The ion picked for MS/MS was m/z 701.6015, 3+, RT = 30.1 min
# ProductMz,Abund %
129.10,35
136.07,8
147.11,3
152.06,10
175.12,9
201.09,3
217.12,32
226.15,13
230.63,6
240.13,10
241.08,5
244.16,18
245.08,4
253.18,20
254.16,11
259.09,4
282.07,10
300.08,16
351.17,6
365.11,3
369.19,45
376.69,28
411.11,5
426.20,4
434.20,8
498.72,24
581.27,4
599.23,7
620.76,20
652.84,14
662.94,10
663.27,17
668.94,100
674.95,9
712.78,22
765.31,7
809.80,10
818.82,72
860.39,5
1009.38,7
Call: RPDPDS[Phospho]DEDEDYERER
Match confidence: firm, 99%
Matched intensity: 58%
Backbone bonds with an ion: 9 of 15
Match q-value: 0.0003
Protein: Splicing factor 45 (RBM17, Q96I25)
Protein's organism: Homo sapiens
Order not shown by the fragments: R1-P2, P4-D5, S6-D7, E8-D9, Y12-E13, R14-E15
Ions assigned: precursor-H3PO4 3+ = 668.94, y(13)-H3PO4 2+ = 818.82, b(3) = 369.19, y(5) 2+ = 376.69, y(7) 2+ = 498.72, y(11)-H3PO4 2+ = 712.78, y(9) 2+ = 620.76, b(2) = 254.16, y(1) = 175.12, y(6) 2+ = 434.20, b(9)-H3PO4 = 1009.38, b(7)-H3PO4 = 765.31, y(3) 2+ = 230.63, b(3)-H2O = 351.17, b(5) = 581.27, int(DE) = 245.08

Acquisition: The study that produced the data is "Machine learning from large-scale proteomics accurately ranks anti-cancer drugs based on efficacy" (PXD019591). Sample origin: Homo sapiens. The digest was prepared with trypsin. The peptides were measured on Q Exactive Plus.